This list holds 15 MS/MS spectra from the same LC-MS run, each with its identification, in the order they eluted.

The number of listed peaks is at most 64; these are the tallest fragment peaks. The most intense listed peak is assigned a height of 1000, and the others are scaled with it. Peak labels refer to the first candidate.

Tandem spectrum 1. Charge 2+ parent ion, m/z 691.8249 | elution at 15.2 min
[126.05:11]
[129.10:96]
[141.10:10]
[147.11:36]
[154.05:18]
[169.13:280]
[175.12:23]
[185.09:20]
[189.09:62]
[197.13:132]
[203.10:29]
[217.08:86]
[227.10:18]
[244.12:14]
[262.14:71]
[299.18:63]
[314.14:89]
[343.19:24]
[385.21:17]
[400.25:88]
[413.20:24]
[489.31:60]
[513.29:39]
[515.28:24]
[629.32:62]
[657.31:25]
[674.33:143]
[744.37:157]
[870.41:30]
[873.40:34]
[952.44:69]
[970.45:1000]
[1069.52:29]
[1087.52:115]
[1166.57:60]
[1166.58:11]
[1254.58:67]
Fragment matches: 129.10 (y1-H2O); 147.11 (y1); 189.09 (a2); 197.13 (internal-PV); 217.08 (b2); 227.10 (internal-EP); 314.14 (b3); 385.21 (a4); 400.25 (y4); 413.20 (b4); 515.28 (y5); 629.32 (y6); 744.37 (y7); 873.40 (y8); 952.44 (y9-H2O); 970.45 (y9); 1069.52 (y10); 1166.57 (y11)
Call: SEPVPEN[Deamidated]NDGPVK
Conf.: probable, 95%

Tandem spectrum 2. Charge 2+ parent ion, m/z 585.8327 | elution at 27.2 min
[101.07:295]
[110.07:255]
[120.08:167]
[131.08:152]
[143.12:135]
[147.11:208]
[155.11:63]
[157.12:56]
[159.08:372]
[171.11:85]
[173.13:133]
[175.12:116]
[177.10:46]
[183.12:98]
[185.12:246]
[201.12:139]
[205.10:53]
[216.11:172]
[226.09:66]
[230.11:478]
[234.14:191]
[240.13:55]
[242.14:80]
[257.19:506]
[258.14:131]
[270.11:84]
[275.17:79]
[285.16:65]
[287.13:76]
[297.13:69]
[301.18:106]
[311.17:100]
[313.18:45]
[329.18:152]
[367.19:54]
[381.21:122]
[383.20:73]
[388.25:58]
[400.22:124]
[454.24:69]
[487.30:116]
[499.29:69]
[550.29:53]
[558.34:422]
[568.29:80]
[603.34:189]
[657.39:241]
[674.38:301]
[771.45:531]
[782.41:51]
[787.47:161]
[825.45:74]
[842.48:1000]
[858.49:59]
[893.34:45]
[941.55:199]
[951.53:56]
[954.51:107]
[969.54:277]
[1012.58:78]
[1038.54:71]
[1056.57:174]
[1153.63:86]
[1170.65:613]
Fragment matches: 131.08 (a2); 159.08 (b2); 175.12 (y1); 230.11 (b3); 285.16 (internal-VAN); 311.17 (b4-H2O); 313.18 (internal-VNV); 329.18 (b4); 400.22 (b5); 487.30 (y4); 558.34 (y5); 771.45 (y7); 825.45 (y8-NH3); 842.48 (y8); 941.55 (y9); 1012.58 (y10); 1170.65 (precursor)
Call: SAAVANVAVNVR
Conf.: secure, 99%

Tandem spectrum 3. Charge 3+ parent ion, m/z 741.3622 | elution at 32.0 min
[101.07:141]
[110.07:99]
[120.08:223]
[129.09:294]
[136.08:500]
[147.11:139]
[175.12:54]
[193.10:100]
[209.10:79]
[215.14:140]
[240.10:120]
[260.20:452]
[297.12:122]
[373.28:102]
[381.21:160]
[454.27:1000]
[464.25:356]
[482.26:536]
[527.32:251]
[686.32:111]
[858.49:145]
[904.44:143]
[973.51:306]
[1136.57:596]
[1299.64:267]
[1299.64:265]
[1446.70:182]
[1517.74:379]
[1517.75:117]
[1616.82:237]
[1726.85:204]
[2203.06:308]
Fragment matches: 101.07 (a1); 120.08 (F immonium); 136.08 (Y immonium); 175.12 (y1); 240.10 (b2-NH3); 297.12 (b3-NH3); 686.32 (b6-H2O); 858.49 (y7); 904.44 (b8-H2O); 973.51 (y8); 1136.57 (y9); 1299.64 (y10); 1446.70 (y11); 1517.74 (y12); 1616.82 (y13); 1726.85 (y14-H2O)
Call: QQGYQVAFYYDDKTNKPR at M+1
Conf.: probable, 90%

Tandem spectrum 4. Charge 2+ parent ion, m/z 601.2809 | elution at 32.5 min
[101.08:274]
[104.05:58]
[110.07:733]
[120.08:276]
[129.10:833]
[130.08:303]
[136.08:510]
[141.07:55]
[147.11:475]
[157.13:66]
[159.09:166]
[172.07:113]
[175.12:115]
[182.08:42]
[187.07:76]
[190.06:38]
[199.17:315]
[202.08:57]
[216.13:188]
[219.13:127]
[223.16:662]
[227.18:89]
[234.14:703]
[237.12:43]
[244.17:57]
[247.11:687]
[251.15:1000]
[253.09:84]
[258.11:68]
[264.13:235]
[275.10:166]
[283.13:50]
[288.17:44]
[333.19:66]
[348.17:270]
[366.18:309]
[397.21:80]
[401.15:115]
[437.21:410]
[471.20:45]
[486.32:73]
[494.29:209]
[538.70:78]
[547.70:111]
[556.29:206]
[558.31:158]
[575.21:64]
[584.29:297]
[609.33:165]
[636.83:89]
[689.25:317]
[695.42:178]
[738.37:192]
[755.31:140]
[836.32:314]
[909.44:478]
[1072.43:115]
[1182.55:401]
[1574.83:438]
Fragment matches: 120.08 (F immonium); 129.10 (y1-H2O); 130.08 (y1-NH3); 136.08 (Y immonium); 147.11 (y1); 216.13 (y2-H2O); 234.14 (y2); 264.13 (a2); 275.10 (b2-NH3); 494.29 (y4); 575.21 (b5-NH3); 609.33 (y5); 689.25 (b6-H2O); 738.37 (y6); 836.32 (b7-H2O); 909.44 (y8)
Call: QYGNEDFLSK at M+1
Conf.: secure, 99%

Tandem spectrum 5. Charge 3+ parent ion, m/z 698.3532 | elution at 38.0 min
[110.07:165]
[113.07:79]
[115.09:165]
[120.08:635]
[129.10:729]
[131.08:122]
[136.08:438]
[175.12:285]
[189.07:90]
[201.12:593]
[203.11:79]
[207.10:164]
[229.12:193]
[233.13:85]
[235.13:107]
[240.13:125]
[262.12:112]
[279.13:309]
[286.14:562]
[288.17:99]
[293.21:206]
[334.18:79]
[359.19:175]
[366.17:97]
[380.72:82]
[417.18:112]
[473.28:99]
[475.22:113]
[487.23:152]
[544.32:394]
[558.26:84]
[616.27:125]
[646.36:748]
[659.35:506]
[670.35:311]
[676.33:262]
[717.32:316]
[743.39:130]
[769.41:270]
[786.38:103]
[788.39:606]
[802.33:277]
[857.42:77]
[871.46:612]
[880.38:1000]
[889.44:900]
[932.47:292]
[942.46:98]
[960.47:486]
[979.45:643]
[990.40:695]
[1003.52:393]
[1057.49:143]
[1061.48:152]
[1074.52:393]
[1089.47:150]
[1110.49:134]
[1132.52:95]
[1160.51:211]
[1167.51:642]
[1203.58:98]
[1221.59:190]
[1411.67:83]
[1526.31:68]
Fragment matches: 120.08 (F immonium); 136.08 (Y immonium); 175.12 (y1); 240.13 (b3-H2O); 473.28 (y4); 487.23 (internal-PQFN); 544.32 (y5); 558.26 (internal-PQFNA); 646.36 (b6); 659.35 (y6); 788.39 (y7); 871.46 (b8); 889.44 (y8); 942.46 (y9-H2O); 960.47 (y9); 1057.49 (y10-NH3); 1074.52 (y10); 1203.58 (y11-H2O); 1221.59 (y11)
Call: GTVKPYPQFNATEDANALR at M+1
Conf.: secure, 99%

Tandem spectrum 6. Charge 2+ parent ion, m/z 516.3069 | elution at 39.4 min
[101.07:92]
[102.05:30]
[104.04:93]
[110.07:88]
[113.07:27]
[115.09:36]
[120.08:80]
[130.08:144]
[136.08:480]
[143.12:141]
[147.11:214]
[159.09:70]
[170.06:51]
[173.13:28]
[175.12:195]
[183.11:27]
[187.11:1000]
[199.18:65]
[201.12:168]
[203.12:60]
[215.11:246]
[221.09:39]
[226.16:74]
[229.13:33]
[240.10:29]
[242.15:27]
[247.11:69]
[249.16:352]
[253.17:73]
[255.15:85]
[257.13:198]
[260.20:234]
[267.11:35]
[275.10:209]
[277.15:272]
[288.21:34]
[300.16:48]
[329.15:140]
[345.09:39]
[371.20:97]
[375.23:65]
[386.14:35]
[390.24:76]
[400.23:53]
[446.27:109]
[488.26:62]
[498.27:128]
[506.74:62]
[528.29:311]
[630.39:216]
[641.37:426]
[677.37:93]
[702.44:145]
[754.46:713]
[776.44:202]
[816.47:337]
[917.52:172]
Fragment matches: 101.07 (Q immonium); 136.08 (Y immonium); 175.12 (y1); 249.16 (a2); 255.15 (y2-NH3); 277.15 (b2); 390.24 (b3); 400.23 (y3); 528.29 (y4); 641.37 (y5); 754.46 (y6); 917.52 (y7)
Call: LYLIQQPR at M+1
Conf.: secure, 99%

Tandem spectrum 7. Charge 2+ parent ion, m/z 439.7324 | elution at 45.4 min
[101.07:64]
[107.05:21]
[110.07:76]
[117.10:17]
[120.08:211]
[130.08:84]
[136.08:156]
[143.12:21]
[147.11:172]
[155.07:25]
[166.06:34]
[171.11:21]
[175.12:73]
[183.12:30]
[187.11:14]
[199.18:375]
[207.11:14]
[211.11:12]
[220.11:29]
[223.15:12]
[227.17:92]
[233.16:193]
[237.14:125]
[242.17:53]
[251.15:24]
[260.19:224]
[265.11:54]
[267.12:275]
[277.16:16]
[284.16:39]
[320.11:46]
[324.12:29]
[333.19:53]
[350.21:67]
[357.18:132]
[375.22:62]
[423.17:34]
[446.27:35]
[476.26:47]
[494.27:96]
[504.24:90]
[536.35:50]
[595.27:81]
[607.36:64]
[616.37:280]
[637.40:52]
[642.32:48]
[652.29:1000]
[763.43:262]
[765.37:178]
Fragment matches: 175.12 (y1); 199.18 (a2); 227.17 (b2); 320.11 (internal-LGC[Methylthio]); 333.19 (y3); 446.27 (y4); 595.27 (y5); 652.29 (y6); 765.37 (y7)
Call: LLGC[Methylthio]IASR
Conf.: secure, 99%

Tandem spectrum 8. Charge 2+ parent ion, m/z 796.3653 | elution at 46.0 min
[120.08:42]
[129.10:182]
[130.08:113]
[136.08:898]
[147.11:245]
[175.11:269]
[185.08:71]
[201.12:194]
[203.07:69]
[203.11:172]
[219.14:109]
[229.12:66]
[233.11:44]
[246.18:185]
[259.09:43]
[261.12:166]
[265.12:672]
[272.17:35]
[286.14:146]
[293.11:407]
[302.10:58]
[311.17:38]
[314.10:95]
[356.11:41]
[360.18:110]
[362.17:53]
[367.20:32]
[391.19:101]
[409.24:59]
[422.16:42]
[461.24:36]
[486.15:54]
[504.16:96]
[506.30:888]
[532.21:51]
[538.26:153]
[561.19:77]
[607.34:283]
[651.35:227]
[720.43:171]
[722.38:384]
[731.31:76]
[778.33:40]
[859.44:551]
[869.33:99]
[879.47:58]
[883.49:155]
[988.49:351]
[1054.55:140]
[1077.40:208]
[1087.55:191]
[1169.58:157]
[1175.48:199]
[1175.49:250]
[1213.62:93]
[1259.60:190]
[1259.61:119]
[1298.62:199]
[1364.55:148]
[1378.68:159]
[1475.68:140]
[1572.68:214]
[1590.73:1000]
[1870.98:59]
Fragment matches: 129.10 (y1-H2O); 136.08 (Y immonium); 246.18 (y2); 265.12 (a2); 293.11 (b2); 302.10 (internal-EDG); 362.17 (internal-TPY); 409.24 (y3); 422.16 (b3); 461.24 (internal-TPYV); 506.30 (y4); 607.34 (y5); 720.43 (y6); 883.49 (y7); 1054.55 (y9); 1169.58 (y10); 1298.62 (y11); 1590.73 (precursor)
Call: YEEDGNYLTPYVK at M+1
Conf.: probable, 90%

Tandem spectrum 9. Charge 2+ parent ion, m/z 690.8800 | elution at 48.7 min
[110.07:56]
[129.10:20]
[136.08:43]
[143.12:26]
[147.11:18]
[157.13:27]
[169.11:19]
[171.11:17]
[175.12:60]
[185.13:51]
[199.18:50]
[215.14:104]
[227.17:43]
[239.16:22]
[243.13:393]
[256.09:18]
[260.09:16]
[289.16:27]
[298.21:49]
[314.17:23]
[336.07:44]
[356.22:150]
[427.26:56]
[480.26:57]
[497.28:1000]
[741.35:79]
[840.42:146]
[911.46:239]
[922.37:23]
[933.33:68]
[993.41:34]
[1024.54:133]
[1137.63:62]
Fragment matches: 143.12 (internal-AV-CO); 157.13 (internal-LA-CO); 171.11 (internal-AV); 175.12 (y1); 185.13 (internal-LA); 199.18 (internal-IL-CO); 215.14 (a2); 227.17 (internal-IL); 243.13 (b2); 298.21 (internal-ILA); 356.22 (b3); 427.26 (internal-EILA); 480.26 (y4-NH3); 497.28 (y4); 741.35 (y6); 840.42 (y7); 911.46 (y8); 1024.54 (y9); 1137.63 (y10)
Call: LEILAVEDPPQR at M+1
Conf.: secure, 99%

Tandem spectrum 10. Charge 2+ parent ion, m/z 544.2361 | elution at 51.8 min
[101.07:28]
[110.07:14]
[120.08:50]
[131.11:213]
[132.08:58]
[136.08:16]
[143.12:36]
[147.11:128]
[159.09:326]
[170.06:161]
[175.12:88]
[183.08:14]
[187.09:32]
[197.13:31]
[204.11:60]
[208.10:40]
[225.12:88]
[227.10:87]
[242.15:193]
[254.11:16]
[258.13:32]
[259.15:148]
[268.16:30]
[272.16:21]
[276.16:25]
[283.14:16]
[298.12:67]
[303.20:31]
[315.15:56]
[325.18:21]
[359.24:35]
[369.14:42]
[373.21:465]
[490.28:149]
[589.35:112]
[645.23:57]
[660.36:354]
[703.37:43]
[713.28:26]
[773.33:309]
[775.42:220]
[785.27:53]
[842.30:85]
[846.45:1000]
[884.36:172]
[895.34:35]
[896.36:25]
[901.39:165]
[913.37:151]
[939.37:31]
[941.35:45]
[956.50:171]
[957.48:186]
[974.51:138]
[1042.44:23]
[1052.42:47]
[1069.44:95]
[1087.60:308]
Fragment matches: 101.07 (Q immonium); 147.11 (y1); 159.09 (W immonium); 298.12 (b2-NH3); 303.20 (y3); 315.15 (b2); 773.33 (y7); 785.27 (b6); 842.30 (b7); 884.36 (y8-NH3); 901.39 (y8); 913.37 (a8); 941.35 (b8)
Call: WQIC[Methylthio]ADGVK with a sodium ion in place of a proton (+21.982 Da) (unlocalised)
Conf.: probable, 90%

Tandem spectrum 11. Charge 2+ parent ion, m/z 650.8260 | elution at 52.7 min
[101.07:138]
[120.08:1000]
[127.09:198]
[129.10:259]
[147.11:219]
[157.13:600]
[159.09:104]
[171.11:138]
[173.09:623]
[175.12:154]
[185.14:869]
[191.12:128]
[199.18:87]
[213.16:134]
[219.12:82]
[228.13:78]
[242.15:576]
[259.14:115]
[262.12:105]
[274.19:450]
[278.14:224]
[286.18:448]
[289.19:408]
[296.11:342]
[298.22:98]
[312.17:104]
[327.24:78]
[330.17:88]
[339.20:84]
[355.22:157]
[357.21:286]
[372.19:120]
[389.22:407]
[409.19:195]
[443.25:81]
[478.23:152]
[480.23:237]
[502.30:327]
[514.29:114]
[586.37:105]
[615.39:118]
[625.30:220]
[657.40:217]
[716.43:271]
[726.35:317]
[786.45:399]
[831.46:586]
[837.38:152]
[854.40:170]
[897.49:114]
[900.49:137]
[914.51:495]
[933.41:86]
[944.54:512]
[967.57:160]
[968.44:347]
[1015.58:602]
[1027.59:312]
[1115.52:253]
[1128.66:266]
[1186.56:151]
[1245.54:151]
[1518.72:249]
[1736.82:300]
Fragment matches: 101.07 (Q immonium); 120.08 (F immonium); 157.13 (a2); 478.23 (y4); 625.30 (y5); 726.35 (y6); 837.38 (y7-NH3); 854.40 (y7); 968.44 (y8); 1115.52 (y9); 1186.56 (y10)
Call: LAFNQTFAEMK at M+1
Conf.: secure, 98%

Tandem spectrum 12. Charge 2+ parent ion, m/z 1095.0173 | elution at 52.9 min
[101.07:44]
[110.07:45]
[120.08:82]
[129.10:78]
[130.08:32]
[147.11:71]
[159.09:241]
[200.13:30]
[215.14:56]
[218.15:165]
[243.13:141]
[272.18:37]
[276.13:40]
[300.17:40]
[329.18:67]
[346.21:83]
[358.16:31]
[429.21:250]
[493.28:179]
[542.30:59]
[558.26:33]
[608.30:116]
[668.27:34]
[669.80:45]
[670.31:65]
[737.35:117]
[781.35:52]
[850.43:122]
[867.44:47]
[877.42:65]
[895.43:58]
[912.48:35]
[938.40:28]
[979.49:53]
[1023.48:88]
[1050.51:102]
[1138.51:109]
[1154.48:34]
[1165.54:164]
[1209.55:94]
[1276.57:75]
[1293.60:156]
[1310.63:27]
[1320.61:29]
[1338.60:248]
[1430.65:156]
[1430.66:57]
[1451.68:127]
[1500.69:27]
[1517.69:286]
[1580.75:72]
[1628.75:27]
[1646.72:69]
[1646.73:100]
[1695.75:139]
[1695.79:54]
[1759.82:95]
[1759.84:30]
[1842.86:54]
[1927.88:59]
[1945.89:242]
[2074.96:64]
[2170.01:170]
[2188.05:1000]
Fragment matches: 101.07 (Q immonium); 110.07 (H immonium); 120.08 (F immonium); 129.10 (y1-H2O); 147.11 (y1); 159.09 (W immonium); 215.14 (a2); 218.15 (y2); 243.13 (b2); 272.18 (internal-WL-CO); 276.13 (internal-FQ); 300.17 (internal-WL); 329.18 (y3-NH3); 346.21 (y3); 358.16 (internal-IED); 429.21 (b3); 493.28 (y4); 542.30 (b4); 558.26 (internal-EWLE); 608.30 (y5); 669.80 (b11(2+)); 670.31 (b11(2+) iso1); 737.35 (y6); 850.43 (y7); 867.44 (a7); 877.42 (b7-H2O); 895.43 (b7); 1023.48 (b8); 1050.51 (y9); 1138.51 (b9); 1165.54 (y10); 1209.55 (b10); 1276.57 (y11-NH3); 1293.60 (y11); 1338.60 (b11); 1430.65 (y12); 1451.68 (b12); 1517.69 (y13); 1646.73 (y14); 1695.75 (b14); 1759.82 (y15); 1927.88 (y16-H2O); 1945.89 (y16)
Call: IEWLESHQDAEIEDFQAK at M+1
Conf.: secure, 99%

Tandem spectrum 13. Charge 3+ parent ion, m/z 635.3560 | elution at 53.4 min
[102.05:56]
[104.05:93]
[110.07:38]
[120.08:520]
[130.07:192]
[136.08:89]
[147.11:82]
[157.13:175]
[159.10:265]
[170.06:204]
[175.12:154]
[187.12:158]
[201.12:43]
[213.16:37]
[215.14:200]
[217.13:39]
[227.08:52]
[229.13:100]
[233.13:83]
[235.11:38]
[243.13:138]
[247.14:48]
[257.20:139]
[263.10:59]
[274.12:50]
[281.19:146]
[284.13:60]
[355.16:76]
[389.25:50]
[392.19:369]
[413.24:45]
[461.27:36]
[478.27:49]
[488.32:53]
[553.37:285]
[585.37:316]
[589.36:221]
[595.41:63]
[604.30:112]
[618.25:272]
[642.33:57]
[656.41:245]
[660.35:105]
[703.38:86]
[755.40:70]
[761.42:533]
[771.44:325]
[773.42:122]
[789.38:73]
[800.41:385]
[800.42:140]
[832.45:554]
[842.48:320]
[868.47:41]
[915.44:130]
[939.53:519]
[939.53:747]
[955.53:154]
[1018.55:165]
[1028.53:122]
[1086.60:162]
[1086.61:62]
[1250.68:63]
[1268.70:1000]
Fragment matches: 104.05 (M immonium); 175.12 (y1); 389.25 (y3); 478.27 (b9-H2O(2+)); 488.32 (y4); 589.36 (y5); 642.33 (b6-H2O); 660.35 (b6); 755.40 (b7-H2O); 761.42 (y7); 773.42 (b7); 800.42 (b16-NH3(2+)); 832.45 (y8); 955.53 (b9-H2O); 1018.55 (y10)
Call: MTKPTTIISVAGDTVTLR
Conf.: secure, 99%

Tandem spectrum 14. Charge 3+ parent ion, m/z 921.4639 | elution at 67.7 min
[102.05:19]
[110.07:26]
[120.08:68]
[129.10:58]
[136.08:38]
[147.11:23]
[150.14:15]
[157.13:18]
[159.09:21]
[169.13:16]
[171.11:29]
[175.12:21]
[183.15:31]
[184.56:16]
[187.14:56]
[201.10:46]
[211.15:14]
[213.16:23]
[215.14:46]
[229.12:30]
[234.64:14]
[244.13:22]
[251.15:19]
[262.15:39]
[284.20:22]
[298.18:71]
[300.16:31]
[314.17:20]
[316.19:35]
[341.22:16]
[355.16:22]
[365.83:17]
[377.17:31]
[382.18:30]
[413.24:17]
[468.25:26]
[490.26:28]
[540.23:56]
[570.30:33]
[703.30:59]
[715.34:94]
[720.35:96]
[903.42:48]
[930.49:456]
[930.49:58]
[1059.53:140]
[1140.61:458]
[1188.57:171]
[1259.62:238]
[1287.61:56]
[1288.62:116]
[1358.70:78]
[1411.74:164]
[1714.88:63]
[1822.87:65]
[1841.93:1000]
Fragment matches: 120.08 (b2-H2O(2+)); 175.12 (y1); 262.15 (y2); 300.16 (b5(2+)); 468.25 (b4-NH3); 490.26 (y4); 720.35 (y6); 930.49 (y8); 1059.53 (y9); 1188.57 (y10); 1259.62 (y11); 1288.62 (b11)
Call: QKEVNENFAIDLVAEEPITEVESR at M+3
Conf.: probable, 90%

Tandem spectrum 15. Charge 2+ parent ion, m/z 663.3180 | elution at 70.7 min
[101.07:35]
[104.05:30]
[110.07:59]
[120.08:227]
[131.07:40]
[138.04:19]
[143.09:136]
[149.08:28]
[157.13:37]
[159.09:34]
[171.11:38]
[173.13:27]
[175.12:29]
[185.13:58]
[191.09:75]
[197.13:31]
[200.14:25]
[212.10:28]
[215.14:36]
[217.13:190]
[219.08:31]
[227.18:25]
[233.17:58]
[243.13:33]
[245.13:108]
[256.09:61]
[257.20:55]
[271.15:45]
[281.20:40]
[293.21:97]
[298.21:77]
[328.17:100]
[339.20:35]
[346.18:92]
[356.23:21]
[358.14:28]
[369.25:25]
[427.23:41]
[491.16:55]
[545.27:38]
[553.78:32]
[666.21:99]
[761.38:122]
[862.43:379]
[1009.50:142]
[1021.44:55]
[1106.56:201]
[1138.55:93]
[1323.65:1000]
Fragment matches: 101.07 (Q immonium); 104.05 (M immonium); 120.08 (F immonium); 175.12 (y1); 191.09 (a2); 219.08 (b2); 328.17 (internal-PFT-H2O); 339.20 (internal-PLQ); 346.18 (internal-PFT); 545.27 (y9-NH3(2+)); 553.78 (y9(2+)); 761.38 (y6); 862.43 (y7); 1009.50 (y8); 1106.56 (y9)
Call: SMPFTVPLQC[Methylthio]R at M+1
Conf.: secure, 99%

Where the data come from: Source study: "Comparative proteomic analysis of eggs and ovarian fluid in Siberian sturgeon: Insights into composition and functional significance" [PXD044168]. Organism: Acipenser baerii. Egg proteins extracted in urea/CHAPS lysis buffer; FASP digestion with TCEP/MMTS and trypsin; Evosep One 88 min gradient on C18 AQ column; Orbitrap Exploris 480 data-dependent acquisition, top 40, HCD NCE 30%. Proteins were proteolysed with trypsin. Source instrument: Orbitrap Exploris 480.